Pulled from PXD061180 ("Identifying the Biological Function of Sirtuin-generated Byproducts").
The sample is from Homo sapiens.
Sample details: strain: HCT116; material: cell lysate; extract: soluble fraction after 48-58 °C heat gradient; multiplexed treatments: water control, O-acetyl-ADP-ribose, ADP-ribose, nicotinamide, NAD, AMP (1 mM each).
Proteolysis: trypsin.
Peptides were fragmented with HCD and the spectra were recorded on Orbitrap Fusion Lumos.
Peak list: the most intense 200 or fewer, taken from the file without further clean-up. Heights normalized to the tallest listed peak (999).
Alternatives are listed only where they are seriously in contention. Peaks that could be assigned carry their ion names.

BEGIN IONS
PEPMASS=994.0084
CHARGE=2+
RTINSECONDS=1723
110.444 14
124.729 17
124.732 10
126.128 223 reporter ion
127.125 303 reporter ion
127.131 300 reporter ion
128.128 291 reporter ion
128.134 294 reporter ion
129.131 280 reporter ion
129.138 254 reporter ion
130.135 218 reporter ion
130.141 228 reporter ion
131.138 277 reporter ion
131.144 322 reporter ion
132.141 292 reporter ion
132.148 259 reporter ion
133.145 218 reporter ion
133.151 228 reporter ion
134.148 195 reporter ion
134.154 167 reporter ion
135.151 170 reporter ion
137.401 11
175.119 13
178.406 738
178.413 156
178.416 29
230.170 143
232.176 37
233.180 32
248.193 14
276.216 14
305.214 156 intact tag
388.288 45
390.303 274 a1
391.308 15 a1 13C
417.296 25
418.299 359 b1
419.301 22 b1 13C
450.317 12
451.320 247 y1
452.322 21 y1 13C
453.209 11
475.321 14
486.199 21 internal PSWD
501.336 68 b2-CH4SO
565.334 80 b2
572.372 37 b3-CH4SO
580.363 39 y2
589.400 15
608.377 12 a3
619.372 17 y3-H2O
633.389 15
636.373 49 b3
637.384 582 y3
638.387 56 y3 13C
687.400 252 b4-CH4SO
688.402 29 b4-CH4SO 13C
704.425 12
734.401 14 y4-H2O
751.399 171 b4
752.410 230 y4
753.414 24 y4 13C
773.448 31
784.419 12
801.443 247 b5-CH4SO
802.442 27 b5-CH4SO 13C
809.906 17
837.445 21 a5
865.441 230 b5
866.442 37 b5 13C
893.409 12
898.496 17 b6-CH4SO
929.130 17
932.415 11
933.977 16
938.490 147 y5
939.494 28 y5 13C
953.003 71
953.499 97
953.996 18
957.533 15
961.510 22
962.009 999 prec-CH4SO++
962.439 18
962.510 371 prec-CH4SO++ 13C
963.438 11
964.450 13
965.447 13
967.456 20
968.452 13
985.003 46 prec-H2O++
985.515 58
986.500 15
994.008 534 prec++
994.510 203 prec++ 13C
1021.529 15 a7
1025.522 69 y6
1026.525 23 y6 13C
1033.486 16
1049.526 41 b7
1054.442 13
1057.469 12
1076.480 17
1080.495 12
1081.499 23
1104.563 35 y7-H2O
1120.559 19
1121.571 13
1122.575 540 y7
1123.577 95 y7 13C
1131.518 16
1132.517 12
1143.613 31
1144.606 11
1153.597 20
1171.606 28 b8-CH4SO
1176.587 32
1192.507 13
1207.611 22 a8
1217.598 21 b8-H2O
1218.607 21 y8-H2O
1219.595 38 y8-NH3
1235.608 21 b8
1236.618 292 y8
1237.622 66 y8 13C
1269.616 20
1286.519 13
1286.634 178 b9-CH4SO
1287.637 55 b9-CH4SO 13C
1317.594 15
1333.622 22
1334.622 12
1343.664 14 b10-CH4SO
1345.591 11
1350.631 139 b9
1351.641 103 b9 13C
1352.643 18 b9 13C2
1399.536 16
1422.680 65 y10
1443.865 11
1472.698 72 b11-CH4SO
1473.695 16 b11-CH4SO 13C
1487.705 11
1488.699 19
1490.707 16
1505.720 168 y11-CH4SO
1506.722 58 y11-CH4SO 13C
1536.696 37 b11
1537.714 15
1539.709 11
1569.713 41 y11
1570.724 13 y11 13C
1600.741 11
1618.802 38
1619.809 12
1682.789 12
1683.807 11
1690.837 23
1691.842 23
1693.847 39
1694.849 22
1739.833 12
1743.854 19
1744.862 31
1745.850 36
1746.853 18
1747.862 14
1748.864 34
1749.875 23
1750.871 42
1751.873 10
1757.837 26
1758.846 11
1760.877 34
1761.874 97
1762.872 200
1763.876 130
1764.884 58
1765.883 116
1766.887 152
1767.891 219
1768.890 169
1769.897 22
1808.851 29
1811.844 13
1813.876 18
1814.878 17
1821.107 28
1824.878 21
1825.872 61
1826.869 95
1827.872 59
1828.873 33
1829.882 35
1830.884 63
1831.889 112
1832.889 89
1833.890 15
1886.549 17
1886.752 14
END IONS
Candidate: (tmtpro)-IM(ox)ADNPSWDGEK(tmtpro) (confidence 0.99)
Mods: a TMTpro tag on the N-terminus, oxidation on M2 and a TMTpro tag on K12
Elemental formula: C74[13C]14H137N17[15N]4O28S
Theoretical neutral mass: 1986.0014 Da
Mass error: +0.4 ppm
Share of listed intensity explained: 73%
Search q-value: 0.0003
Neutral mass: 1986.002 Da
Stretches of unproven order: none